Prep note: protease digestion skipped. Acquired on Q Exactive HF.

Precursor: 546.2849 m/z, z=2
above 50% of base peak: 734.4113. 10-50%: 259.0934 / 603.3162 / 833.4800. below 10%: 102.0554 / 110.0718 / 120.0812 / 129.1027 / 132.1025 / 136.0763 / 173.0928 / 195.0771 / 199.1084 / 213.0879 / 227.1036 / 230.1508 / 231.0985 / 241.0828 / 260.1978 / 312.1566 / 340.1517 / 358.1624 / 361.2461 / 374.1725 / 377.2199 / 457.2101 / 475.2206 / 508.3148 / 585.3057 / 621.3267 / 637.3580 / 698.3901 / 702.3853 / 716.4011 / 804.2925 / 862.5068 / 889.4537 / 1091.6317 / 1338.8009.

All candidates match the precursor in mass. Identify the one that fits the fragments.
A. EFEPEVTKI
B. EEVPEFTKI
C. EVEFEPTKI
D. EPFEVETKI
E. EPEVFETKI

B, that is, EEVPEFTKI.

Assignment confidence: almost certain
Marked peaks: 102.0554 [a1] | 120.0812 [imm. F] | 132.1025 [y1] | 199.1084 [internal-PE-CO] | 227.1036 [internal-PE] | 230.1508 [internal-TK] | 231.0985 [a2] | 241.0828 [b2-H2O] | 259.0934 [b2] | 260.1978 [y2] | 340.1517 [b3-H2O] | 358.1624 [b3] | 361.2461 [y3] | 374.1725 [internal-PEF] | 377.2199 [internal-FTK] | 475.2206 [internal-PEFT] | 508.3148 [y4] | 603.3162 [internal-PEFTK] | 637.3580 [y5] | 716.4011 [y6-H2O] | 734.4113 [y6] | 833.4800 [y7]